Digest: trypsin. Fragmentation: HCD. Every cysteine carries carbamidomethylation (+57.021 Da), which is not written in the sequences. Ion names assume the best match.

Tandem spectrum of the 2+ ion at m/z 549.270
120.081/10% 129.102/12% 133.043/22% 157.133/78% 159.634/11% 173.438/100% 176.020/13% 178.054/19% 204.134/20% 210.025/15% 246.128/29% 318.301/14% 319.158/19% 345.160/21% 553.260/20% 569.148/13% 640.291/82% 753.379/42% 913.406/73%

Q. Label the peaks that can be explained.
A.
immonium F 120.081
y_1-H2O 129.102
immonium C(cam) 133.043
a_2 157.133
y_2 204.134
y_3 319.158
b_3 345.160
y_5 553.260
y_6 640.291
y_7 753.379
y_8 913.406

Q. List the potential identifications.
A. AICLSSFDGK
Estimated confidence: confident
Lower-ranked matches: none in contention

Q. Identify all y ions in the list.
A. y2, y3, y5, y6, y7 and y8.

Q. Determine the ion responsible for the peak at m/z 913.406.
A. The ion y_8 gives the peak at m/z 913.406; it corresponds to the last 8 residues (CLSSFDGK), charge 1+.